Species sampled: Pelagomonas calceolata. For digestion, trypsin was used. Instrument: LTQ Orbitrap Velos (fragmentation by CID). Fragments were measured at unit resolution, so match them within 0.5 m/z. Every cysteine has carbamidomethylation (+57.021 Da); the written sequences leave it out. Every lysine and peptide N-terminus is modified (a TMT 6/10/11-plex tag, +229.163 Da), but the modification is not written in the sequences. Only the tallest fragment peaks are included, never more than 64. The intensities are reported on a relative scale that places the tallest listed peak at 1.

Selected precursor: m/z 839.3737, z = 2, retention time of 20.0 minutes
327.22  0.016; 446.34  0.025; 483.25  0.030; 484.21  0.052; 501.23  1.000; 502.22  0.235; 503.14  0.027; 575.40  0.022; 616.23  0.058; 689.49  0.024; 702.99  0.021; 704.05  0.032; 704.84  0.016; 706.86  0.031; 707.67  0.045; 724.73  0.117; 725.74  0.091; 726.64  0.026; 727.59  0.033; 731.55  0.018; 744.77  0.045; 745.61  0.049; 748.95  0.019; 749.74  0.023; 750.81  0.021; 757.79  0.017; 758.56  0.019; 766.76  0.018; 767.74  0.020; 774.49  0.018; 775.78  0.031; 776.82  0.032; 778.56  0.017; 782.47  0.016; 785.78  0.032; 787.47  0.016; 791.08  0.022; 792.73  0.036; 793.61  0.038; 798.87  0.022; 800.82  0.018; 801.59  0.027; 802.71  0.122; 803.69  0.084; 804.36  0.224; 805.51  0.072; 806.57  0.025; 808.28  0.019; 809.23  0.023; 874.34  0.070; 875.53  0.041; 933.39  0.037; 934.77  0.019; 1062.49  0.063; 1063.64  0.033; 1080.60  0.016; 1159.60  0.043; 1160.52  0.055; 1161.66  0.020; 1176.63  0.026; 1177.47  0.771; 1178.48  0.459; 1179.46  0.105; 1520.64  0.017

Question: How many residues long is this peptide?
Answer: Residue count: 12.

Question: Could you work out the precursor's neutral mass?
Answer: Computed: 1676.733 Da. Method: (m/z − 1.00728) × 2.

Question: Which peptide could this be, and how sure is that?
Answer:
1) SEENDEEDPQTR, high, 99%

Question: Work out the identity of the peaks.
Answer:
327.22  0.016 [unassigned]; 446.34  0.025 [b2]; 483.25  0.030 [y4-H2O]; 484.21  0.052 [y4-NH3]; 501.23  1.000 [y4]; 502.22  0.235 [y4 M+1]; 503.14  0.027 [unassigned]; 575.40  0.022 [b3]; 616.23  0.058 [y5]; 689.49  0.024 [unassigned]; 702.99  0.021 [unassigned]; 704.05  0.032 [unassigned]; 704.84  0.016 [unassigned]; 706.86  0.031 [unassigned]; 707.67  0.045 [unassigned]; 724.73  0.117 [unassigned]; 725.74  0.091 [unassigned]; 726.64  0.026 [unassigned]; 727.59  0.033 [unassigned]; 731.55  0.018 [unassigned]; 744.77  0.045 [unassigned]; 745.61  0.049 [unassigned]; 748.95  0.019 [unassigned]; 749.74  0.023 [unassigned]; 750.81  0.021 [unassigned]; 757.79  0.017 [unassigned]; 758.56  0.019 [unassigned]; 766.76  0.018 [unassigned]; 767.74  0.020 [unassigned]; 774.49  0.018 [unassigned]; 775.78  0.031 [unassigned]; 776.82  0.032 [unassigned]; 778.56  0.017 [unassigned]; 782.47  0.016 [unassigned]; 785.78  0.032 [unassigned]; 787.47  0.016 [unassigned]; 791.08  0.022 [unassigned]; 792.73  0.036 [unassigned]; 793.61  0.038 [unassigned]; 798.87  0.022 [unassigned]; 800.82  0.018 [unassigned]; 801.59  0.027 [unassigned]; 802.71  0.122 [unassigned]; 803.69  0.084 [unassigned]; 804.36  0.224 [b5]; 805.51  0.072 [b5 M+1]; 806.57  0.025 [unassigned]; 808.28  0.019 [unassigned]; 809.23  0.023 [unassigned]; 874.34  0.070 [y7]; 875.53  0.041 [y7 M+1]; 933.39  0.037 [b6]; 934.77  0.019 [unassigned]; 1062.49  0.063 [b7]; 1063.64  0.033 [b7 M+1]; 1080.60  0.016 [unassigned]; 1159.60  0.043 [unassigned]; 1160.52  0.055 [b8-NH3]; 1161.66  0.020 [b8-NH3 M+1]; 1176.63  0.026 [unassigned]; 1177.47  0.771 [b8]; 1178.48  0.459 [b8 M+1]; 1179.46  0.105 [unassigned]; 1520.64  0.017 [unassigned]